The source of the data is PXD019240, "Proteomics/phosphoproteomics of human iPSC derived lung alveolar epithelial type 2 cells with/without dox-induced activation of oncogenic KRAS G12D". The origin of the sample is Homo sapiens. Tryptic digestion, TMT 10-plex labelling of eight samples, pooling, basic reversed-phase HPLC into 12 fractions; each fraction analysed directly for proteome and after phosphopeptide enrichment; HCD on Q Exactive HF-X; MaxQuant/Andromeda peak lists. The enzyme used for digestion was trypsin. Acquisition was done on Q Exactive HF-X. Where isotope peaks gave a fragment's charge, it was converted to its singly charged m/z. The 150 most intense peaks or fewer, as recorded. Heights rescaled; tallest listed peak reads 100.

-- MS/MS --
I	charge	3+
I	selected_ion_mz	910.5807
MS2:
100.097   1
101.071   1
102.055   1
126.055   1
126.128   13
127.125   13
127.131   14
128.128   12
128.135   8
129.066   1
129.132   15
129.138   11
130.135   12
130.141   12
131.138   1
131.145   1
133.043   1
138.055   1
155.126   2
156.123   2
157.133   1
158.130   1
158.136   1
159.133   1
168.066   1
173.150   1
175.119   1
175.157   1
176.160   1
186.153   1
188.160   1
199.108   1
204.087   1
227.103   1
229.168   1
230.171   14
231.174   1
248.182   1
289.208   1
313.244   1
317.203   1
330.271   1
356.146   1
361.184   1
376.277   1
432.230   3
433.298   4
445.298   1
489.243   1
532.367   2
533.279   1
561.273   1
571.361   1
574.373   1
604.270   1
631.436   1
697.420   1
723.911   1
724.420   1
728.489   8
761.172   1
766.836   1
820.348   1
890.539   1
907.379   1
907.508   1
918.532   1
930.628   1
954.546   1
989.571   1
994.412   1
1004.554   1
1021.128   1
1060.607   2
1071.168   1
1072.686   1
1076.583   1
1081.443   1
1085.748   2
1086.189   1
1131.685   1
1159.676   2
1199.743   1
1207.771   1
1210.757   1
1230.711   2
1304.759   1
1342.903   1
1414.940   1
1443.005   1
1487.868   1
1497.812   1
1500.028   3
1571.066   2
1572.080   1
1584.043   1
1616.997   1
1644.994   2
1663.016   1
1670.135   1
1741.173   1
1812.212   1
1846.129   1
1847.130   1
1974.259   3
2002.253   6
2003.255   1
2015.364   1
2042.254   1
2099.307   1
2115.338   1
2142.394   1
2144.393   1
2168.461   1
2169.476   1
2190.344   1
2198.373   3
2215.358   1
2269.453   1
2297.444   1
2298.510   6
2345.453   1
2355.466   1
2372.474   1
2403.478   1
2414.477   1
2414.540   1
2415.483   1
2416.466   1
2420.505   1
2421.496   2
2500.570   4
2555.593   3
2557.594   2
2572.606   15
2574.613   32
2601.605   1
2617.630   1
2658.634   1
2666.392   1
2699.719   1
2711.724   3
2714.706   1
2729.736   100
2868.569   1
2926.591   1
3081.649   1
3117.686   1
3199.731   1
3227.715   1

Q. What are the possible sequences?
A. [TMT6plex]-SDEK[TMT6plex]AAVAGK[TMT6plex]K[TMT6plex]PVVGK[TMT6plex]
Est. probability: 0.99

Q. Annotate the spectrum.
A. 2729.736 = p, 129.132 = tag reporter, 230.171 = whole tag, 127.131 = tag reporter, 127.125 = tag reporter, 126.128 = tag reporter, 130.135 = tag reporter, 130.141 = tag reporter, 128.128 = tag reporter, 129.138 = tag reporter, 728.489 = y5, 128.135 = tag reporter, 2298.510 = y14, 2002.253 = b11, 433.298 = y2, 1500.028 = y8, 432.230 = b2, 2198.373 = b13, 1974.259 = a11, 1571.066 = y9, 1085.748 = y6, 1159.676 = b7, 532.367 = y3, 1060.607 = b6, 1644.994 = b10, 1230.711 = b8, 2297.444 = b14, 2169.476 = y13, 1812.212 = y12, 231.174 = whole tag M+1, 376.277 = y1, 1741.173 = y11, 989.571 = b5, 1670.135 = y10, 918.532 = b4, 1443.005 = y7, 561.273 = b3, 131.138 = tag reporter, 317.203 = b1, 131.145 = tag reporter, 1616.997 = a10, 2003.255 = b11 M+1, 631.436 = y4, 890.539 = a4, 1572.080 = y9 M+1, 2269.453 = a14, 1131.685 = a7, 289.208 = a1, 2099.307 = b12, 533.279 = a3, 102.055 = imm(E)